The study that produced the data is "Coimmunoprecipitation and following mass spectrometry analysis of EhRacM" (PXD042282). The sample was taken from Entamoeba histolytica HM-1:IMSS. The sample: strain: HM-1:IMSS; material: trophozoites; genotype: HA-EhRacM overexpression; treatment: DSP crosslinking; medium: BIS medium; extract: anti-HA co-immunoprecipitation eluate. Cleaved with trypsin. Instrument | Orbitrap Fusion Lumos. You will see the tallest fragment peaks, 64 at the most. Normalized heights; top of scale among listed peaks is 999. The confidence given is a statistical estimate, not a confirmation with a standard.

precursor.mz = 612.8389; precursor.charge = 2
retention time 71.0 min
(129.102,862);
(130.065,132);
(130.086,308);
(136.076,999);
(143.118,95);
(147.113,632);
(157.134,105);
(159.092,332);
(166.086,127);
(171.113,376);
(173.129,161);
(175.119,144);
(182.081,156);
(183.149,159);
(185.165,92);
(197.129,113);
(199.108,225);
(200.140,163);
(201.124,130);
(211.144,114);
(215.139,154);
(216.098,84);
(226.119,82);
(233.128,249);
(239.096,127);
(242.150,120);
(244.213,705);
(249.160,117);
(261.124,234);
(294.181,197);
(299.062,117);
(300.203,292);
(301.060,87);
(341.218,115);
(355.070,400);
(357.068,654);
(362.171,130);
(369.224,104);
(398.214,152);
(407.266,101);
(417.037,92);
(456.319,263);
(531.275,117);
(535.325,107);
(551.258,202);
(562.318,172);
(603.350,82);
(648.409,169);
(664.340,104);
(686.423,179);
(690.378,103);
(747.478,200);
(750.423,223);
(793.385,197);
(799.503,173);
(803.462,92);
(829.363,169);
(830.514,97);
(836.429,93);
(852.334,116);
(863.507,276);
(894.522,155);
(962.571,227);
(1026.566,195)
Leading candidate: TPYLFM(ox)PLVK, 0.99
Theoretical neutral mass: 1223.6624 Da; Error: +0.7 ppm; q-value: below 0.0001; Protein: Long-chain-fatty-acid--CoA ligase, putative (EHI_147010, C4M8T2); Residues whose order the peaks leave open: P7-V9
Fragment annotation: 136.076 -> imm. Y; 129.102 -> y1-H2O; 147.113 -> y1; 171.113 -> a2; 130.086 -> y1-NH3; 863.507 -> y7; 456.319 -> y4; 962.571 -> y8-CH4SO; 199.108 -> b2; 750.423 -> y6; 1026.566 -> y8; 686.423 -> y6-CH4SO; 799.503 -> y7-CH4SO; 562.318 -> y9(2+); 362.171 -> b3; 603.350 -> y5